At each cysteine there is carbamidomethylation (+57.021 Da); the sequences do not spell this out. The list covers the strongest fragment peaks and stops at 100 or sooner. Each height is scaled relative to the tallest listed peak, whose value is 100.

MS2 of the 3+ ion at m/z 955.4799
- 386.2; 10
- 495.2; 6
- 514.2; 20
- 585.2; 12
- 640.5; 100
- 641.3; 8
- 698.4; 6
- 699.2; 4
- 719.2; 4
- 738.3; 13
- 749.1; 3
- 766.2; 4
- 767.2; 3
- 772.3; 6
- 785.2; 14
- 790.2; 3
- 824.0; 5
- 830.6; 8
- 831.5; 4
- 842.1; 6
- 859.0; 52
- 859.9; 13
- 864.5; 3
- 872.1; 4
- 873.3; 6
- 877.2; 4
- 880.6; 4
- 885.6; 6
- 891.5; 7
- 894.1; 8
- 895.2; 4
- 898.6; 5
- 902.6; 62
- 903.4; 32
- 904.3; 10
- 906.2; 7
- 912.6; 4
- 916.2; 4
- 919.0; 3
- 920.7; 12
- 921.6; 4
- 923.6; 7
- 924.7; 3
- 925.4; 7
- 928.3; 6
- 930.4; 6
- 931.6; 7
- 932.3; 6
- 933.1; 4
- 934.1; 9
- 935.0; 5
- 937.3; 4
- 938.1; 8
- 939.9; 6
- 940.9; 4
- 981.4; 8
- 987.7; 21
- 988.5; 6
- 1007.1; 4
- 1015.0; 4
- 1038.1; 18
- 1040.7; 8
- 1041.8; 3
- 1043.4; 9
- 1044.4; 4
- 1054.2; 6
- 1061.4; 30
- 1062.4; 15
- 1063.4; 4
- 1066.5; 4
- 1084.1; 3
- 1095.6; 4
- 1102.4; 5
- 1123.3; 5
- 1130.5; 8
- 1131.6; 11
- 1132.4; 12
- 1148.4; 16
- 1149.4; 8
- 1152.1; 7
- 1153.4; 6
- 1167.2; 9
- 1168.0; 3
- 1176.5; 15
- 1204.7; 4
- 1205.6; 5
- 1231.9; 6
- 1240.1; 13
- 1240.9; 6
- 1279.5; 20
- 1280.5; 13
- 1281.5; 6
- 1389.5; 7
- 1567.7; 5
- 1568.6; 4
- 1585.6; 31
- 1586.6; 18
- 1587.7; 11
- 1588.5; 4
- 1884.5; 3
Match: ETTTEDLTGLSGPSPVPSNPVSIAGAPNR
P(correct): 0.99
Modifications: none; Chemical formula: C121H198N34O46; Theoretical neutral mass: 2863.4199 Da; Mass error: -0.7 ppm; Intensity explained: 63%; Bonds covered: 15 of 28; Source protein: Death-associated protein 1 (PIBRA_LOCUS4294, A0A9P0TE37); Residues: 38-66; Residues the ladder does not order: E1-E5, D6-L7, G9-L10, P13-S14, P15-V16, P17-S18, P20-V21, G25-A26, P27-R29
Peak assignments:
386.2,y3
514.2,y5
585.2,y6
640.5,y13++
698.4,y7
738.3,y15++
772.3,b7-H2O
785.2,y8
790.2,b7
830.6,y17++
859.0,y18++
873.3,b8-H2O
902.6,y19++
981.4,y10
987.7,y21++
1038.1,y22++
1040.7,b21++
1043.4,b10-H2O
1044.4,b10-H2O 13C
1061.4,b10
1062.4,b10 13C
1084.1,b22++
1095.6,y11
1130.5,b11-H2O
1131.6,b23-H2O++
1148.4,b11
1149.4,b11 13C
1152.1,y24++
1167.2,b24-H2O++
1176.5,b24++
1205.6,b12
1240.1,b26++
1279.5,y13
1280.5,y13 13C
1389.5,b14
1567.7,b16-H2O
1568.6,b16-H2O 13C
1585.6,b16
1586.6,b16 13C

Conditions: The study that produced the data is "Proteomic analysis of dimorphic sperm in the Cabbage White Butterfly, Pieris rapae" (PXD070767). The sample is from Pieris rapae rapae. The sample: health: wild-caught adult male. The enzyme used for digestion was trypsin. Which instrument and fragmentation? Orbitrap Fusion Lumos and CID. Low-resolution MS/MS; allow 0.5 m/z on fragment masses.